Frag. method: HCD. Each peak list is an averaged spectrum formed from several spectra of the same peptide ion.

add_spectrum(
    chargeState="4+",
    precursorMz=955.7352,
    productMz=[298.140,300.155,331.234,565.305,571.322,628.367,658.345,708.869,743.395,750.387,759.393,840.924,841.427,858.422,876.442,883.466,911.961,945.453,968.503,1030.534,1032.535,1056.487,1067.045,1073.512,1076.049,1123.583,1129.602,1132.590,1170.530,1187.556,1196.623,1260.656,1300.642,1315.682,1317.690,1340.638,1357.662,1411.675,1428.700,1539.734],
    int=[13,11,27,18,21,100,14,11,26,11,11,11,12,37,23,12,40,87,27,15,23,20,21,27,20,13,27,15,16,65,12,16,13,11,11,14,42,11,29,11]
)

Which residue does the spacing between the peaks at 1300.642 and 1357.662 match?
The step is 57.020; glycine (G) has residue mass 57.021 and matches it.

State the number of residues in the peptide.
It contains 36 residues.

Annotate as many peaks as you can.
y3 +IAK at 331.234, y6 +PAE at 628.367, y7 +D at 743.395, y8 +D at 858.422, y9 +S at 945.453, y10 +Q at 1073.512, y11 +N at 1187.556, y12 +L at 1300.642, y13 +G at 1357.662, y14 +A at 1428.700, b5 at 571.322, b9 at 883.466, b10 +F at 1030.534, b11 +V at 1129.602, b11^2 at 565.305, b12 +W at 1315.682, b12^2 at 658.345, b13^2 +T at 708.869, b14^2 +T at 759.393, b15^2 +Y at 840.924, b16^2 +A at 876.442, b17^2 +A at 911.961, b18^2 +L at 968.503, b19^2 +Q at 1032.535, b20^2 +S at 1076.049, b21^2 +L at 1132.590, b22^2 +Q at 1196.623, b24^2 +AG at 1260.656, y10-NH3 at 1056.487, y11-NH3 at 1170.530, y13-NH3 at 1340.638, y14-NH3 at 1411.675, y15-NH3 at 1539.734, b14-H2O^2 at 750.387, b20-H2O^2 at 1067.045, b21-H2O^2 at 1123.583, internal PAE at 298.140, b15^2 iso1 at 841.427

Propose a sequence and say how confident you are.
AKKQDPSGAFVWTTYAALQSLQAGLNQSDDPAEIAK [99%]

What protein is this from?
Leu/Ile/Val-binding protein (livJ, P0AD96), residues 290 to 325.

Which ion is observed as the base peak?
That peak, m/z 628.367, is y6: the last 6 residues (PAEIAK), charge 1+.

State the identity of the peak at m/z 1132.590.
m/z 1132.590, ion b21^2, the first 21 residues (AKKQDPSGAFVWTTYAALQSL), charge 2+.

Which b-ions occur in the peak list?
b5, b9, b10, b11, b12, b13, b14, b15, b16, b17, b18, b19, b20, b21, b22 and b24.